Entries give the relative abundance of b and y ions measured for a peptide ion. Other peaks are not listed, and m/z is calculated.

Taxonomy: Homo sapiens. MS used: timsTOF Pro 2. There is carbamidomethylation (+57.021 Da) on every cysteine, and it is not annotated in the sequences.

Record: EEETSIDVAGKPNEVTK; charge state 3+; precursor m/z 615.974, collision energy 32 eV
mass=248.160, height=0.329 y2;
mass=259.092, height=0.151 b2;
mass=344.187, height=0.362 y6++;
mass=388.135, height=0.349 b3;
mass=436.745, height=0.480 y8++;
mass=472.264, height=0.889 y9++;
mass=489.183, height=0.185 b4;
mass=521.798, height=0.379 y10++;
mass=576.215, height=0.141 b5;
mass=579.312, height=1.000 y11++;
mass=590.314, height=0.272 y5;
mass=635.854, height=0.651 y12++;
mass=679.370, height=0.661 y13++;
mass=687.367, height=0.510 y6;
mass=729.894, height=0.473 y14++;
mass=794.415, height=0.339 y15++;
mass=804.326, height=0.215 b7;
mass=815.462, height=0.309 y7;
mass=850.405, height=0.238 b16++;
mass=858.936, height=0.221 y16++;
mass=872.484, height=0.631 y8;
mass=903.394, height=0.332 b8;
mass=943.521, height=0.497 y9;
mass=1042.589, height=0.195 y10;
mass=1157.616, height=0.252 y11;
mass=1159.548, height=0.221 b11;
mass=1270.700, height=0.295 y12

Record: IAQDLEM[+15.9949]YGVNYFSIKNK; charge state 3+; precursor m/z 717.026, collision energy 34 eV
mass=261.156, height=0.268 y2;
mass=295.187, height=0.377 y5++;
mass=313.187, height=0.453 b3;
mass=389.251, height=0.562 y3;
mass=428.214, height=0.350 b4;
mass=450.253, height=0.362 y7++;
mass=502.335, height=0.231 y4;
mass=507.274, height=0.310 y8++;
mass=541.298, height=0.273 b5;
mass=556.809, height=0.249 y9++;
mass=585.319, height=0.492 y10++;
mass=589.367, height=0.222 y5;
mass=666.851, height=0.286 y11++;
mass=670.341, height=0.140 b6;
mass=736.435, height=0.134 y6;
mass=740.369, height=0.386 y12++;
mass=804.890, height=0.413 y13++;
mass=817.376, height=0.204 b7;
mass=861.432, height=0.495 y14++;
mass=899.499, height=0.295 y7;
mass=918.945, height=1.000 y15++;
mass=980.439, height=0.182 b8;
mass=982.975, height=0.304 y16++;
mass=1013.541, height=0.246 y8;
mass=1018.493, height=0.875 y17++;
mass=1037.461, height=0.198 b9;
mass=1112.610, height=0.280 y9;
mass=1169.631, height=0.106 y10;
mass=1250.572, height=0.161 b11;
mass=1332.695, height=0.103 y11

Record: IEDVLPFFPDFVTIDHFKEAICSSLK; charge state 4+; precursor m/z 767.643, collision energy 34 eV
mass=243.134, height=0.302 b2;
mass=358.161, height=0.776 b3;
mass=434.261, height=0.302 y4;
mass=454.231, height=0.664 y8++;
mass=457.229, height=0.634 b4;
mass=570.313, height=0.216 b5;
mass=591.813, height=0.341 y10++;
mass=594.292, height=0.681 y5;
mass=660.342, height=0.457 y11++;
mass=667.366, height=0.103 b6;
mass=707.376, height=0.435 y6;
mass=774.398, height=1.000 y13++;
mass=778.413, height=0.082 y7;
mass=814.435, height=0.431 b7;
mass=824.922, height=0.457 y14++;
mass=874.456, height=0.431 y15++;
mass=907.455, height=0.233 y8;
mass=947.990, height=0.297 y16++;
mass=961.503, height=0.323 b8;
mass=1005.504, height=0.319 y17++;
mass=1017.006, height=0.095 b17++;
mass=1035.550, height=0.207 y9;
mass=1054.030, height=0.379 y18++;
mass=1058.556, height=0.517 b9;
mass=1127.564, height=0.341 y19++;
mass=1182.619, height=0.121 y10;
mass=1201.099, height=0.409 y20++;
mass=1249.625, height=0.228 y21++;
mass=1306.167, height=0.491 y22++;
mass=1434.705, height=0.332 y12

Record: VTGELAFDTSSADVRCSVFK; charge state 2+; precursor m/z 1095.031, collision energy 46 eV
mass=796.413, height=0.660 y6;
mass=833.404, height=0.596 b8;
mass=1010.509, height=0.255 y8;
mass=1021.484, height=0.245 b10;
mass=1081.546, height=0.691 y9;
mass=1356.658, height=1.000 y12

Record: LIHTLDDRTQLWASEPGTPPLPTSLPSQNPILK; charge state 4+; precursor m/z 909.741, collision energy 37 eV
mass=448.764, height=0.584 y8++;
mass=470.334, height=0.235 y4;
mass=647.872, height=0.622 y12++;
mass=653.859, height=0.572 b11++;
mass=746.899, height=0.444 b12++;
mass=799.467, height=0.304 y7;
mass=801.467, height=0.839 y15++;
mass=825.934, height=0.403 b14++;
mass=851.991, height=0.309 y16++;
mass=890.455, height=0.905 b15++;
mass=896.520, height=1.000 y8;
mass=929.028, height=0.342 y18++;
mass=938.981, height=0.432 b16++;
mass=967.492, height=0.457 b17++;
mass=1009.604, height=0.457 y9;
mass=1018.016, height=0.535 b18++;
mass=1096.636, height=0.416 y10;
mass=1171.611, height=0.494 b21++;
mass=1197.684, height=0.235 y11;
mass=1294.737, height=0.243 y12;
mass=1314.177, height=0.082 b24++;
mass=1370.719, height=0.428 b25++;
mass=1504.873, height=0.185 y14;
mass=1601.926, height=0.132 y15

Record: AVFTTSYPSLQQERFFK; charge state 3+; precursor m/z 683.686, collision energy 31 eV
mass=591.817, height=0.462 y9++;
mass=640.343, height=0.538 y10++;
mass=721.875, height=0.906 y11++;
mass=765.391, height=0.696 y12++;
mass=815.915, height=0.872 y13++;
mass=866.439, height=0.790 y14++;
mass=867.425, height=0.877 b8;
mass=939.973, height=0.603 y15++;
mass=951.973, height=1.000 b16++;
mass=954.457, height=0.246 b9;
mass=982.510, height=0.164 y7;
mass=1095.595, height=0.509 y8;
mass=1279.679, height=0.287 y10

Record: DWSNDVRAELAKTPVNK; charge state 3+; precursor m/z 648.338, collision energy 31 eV
mass=302.114, height=0.478 b2;
mass=343.713, height=0.482 y6++;
mass=389.146, height=0.420 b3;
mass=435.774, height=0.571 y8++;
mass=457.277, height=0.303 y4;
mass=558.325, height=0.214 y5;
mass=593.778, height=0.598 b10++;
mass=613.864, height=0.428 y11++;
mass=618.215, height=0.491 b5;
mass=629.297, height=0.411 b11++;
mass=663.399, height=0.857 y12++;
mass=686.420, height=0.357 y6;
mass=717.284, height=0.210 b6;
mass=720.912, height=0.531 y13++;
mass=757.457, height=0.179 y7;
mass=777.934, height=0.393 y14++;
mass=821.450, height=1.000 y15++;
mass=841.928, height=0.362 b15++;
mass=870.541, height=0.219 y8;
mass=898.950, height=0.808 b16++;
mass=944.422, height=0.245 b8;
mass=1073.465, height=0.223 b9;
mass=1186.549, height=0.156 b10;
mass=1257.586, height=0.250 b11

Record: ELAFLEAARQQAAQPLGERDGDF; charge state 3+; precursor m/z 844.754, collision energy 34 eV
mass=243.134, height=0.435 b2;
mass=314.171, height=1.000 b3;
mass=461.239, height=0.483 b4;
mass=503.235, height=0.885 y9++;
mass=565.304, height=0.679 b10++;
mass=567.265, height=0.579 y10++;
mass=574.324, height=0.268 b5;
mass=602.783, height=0.450 y11++;
mass=609.263, height=0.302 y5;
mass=629.333, height=0.723 b11++;
mass=664.852, height=0.813 b12++;
mass=700.370, height=0.761 b13++;
mass=703.366, height=0.349 b6;
mass=764.399, height=0.871 b14++;
mass=766.360, height=0.569 y14++;
mass=774.403, height=0.321 b7;
mass=795.327, height=0.521 y7;
mass=812.926, height=0.459 b15++;
mass=844.411, height=0.445 y15++;
mass=845.440, height=0.541 b8;
mass=869.468, height=0.459 b16++;
mass=908.411, height=0.359 y8;
mass=915.448, height=0.583 y17++;
mass=979.969, height=0.569 y18++;
mass=1001.541, height=0.354 b9;
mass=1005.464, height=0.474 y9;
mass=1036.511, height=0.675 y19++;
mass=1110.046, height=0.402 y20++;
mass=1129.600, height=0.100 b10;
mass=1133.522, height=0.359 y10;
mass=1145.564, height=0.359 y21++;
mass=1184.088, height=0.302 b22++;
mass=1202.106, height=0.254 y22++;
mass=1204.559, height=0.387 y11;
mass=1275.596, height=0.105 y12;
mass=1328.696, height=0.249 b12;
mass=1399.733, height=0.282 b13;
mass=1527.791, height=0.201 b14

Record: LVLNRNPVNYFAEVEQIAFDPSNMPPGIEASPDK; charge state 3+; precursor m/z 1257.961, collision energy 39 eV
mass=359.193, height=0.599 y3;
mass=646.304, height=0.701 y6;
mass=720.345, height=0.927 y14++;
mass=815.441, height=0.781 b14++;
mass=913.463, height=0.438 y9;
mass=1000.534, height=0.883 b17++;
mass=1010.515, height=0.555 y10;
mass=1141.556, height=0.453 y11;
mass=1167.100, height=1.000 b20++;
mass=1381.684, height=0.730 b24++;
mass=1439.683, height=0.387 y14

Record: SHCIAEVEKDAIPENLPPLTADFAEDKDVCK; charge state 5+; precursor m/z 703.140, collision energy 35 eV
mass=225.098, height=0.197 b2;
mass=307.143, height=0.243 y2;
mass=325.171, height=0.163 y5++;
mass=385.129, height=0.228 b3;
mass=406.212, height=0.192 y3;
mass=447.205, height=0.374 y7++;
mass=482.724, height=0.333 y8++;
mass=498.213, height=0.129 b4;
mass=521.239, height=0.216 y4;
mass=569.250, height=0.257 b5;
mass=585.266, height=0.187 b10++;
mass=620.785, height=0.592 b11++;
mass=649.290, height=0.170 y11++;
mass=649.334, height=0.085 y5;
mass=677.327, height=1.000 b12++;
mass=698.293, height=0.165 b6;
mass=699.814, height=0.255 y12++;
mass=725.853, height=0.342 b13++;
mass=764.361, height=0.114 y6;
mass=790.375, height=0.311 b14++;
mass=797.361, height=0.325 b7;
mass=804.882, height=0.553 y14++;
mass=847.396, height=0.400 b15++;
mass=853.409, height=0.958 y15++;
mass=893.403, height=0.189 y7;
mass=903.938, height=0.289 b16++;
mass=926.404, height=0.272 b8;
mass=964.440, height=0.177 y8;
mass=1054.499, height=0.148 b9;
mass=1057.533, height=0.027 b19++;
mass=1080.020, height=0.221 y19++;
mass=1111.509, height=0.136 y9;
mass=1169.526, height=0.102 b10;
mass=1226.536, height=0.126 y10;
mass=1240.563, height=0.167 b11;
mass=1297.573, height=0.170 y11;
mass=1353.647, height=0.095 b12;
mass=1398.621, height=0.182 y12;
mass=1511.705, height=0.044 y13;
mass=1608.757, height=0.172 y14

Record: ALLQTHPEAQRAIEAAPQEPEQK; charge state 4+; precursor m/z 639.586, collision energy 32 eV
mass=275.171, height=0.427 y2;
mass=428.214, height=0.468 y7++;
mass=463.733, height=0.567 y8++;
mass=501.267, height=0.631 y4;
mass=630.309, height=0.690 y5;
mass=733.884, height=0.725 y13++;
mass=758.368, height=0.479 y6;
mass=815.439, height=0.631 b15++;
mass=833.431, height=0.491 y15++;
mass=850.958, height=0.462 b16++;
mass=855.421, height=1.000 y7;
mass=926.458, height=0.310 y8;
mass=946.479, height=0.479 y17++;
mass=1065.532, height=0.825 y19++

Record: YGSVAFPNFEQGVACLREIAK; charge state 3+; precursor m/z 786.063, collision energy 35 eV
mass=221.092, height=0.101 b2;
mass=308.124, height=0.224 b3;
mass=331.234, height=0.097 y3;
mass=407.193, height=0.134 b4;
mass=478.230, height=0.148 b5;
mass=616.378, height=0.069 y5;
mass=625.298, height=0.188 b6;
mass=722.351, height=0.105 b7;
mass=836.394, height=0.064 b8;
mass=866.446, height=1.000 y15++;
mass=889.492, height=0.013 y7;
mass=939.980, height=0.274 y16++;
mass=960.530, height=0.093 y8;
mass=975.499, height=0.103 y17++;
mass=1025.033, height=0.119 y18++;
mass=1059.598, height=0.112 y9;
mass=1068.549, height=0.057 y19++;
mass=1097.060, height=0.392 y20++;
mass=1116.619, height=0.104 y10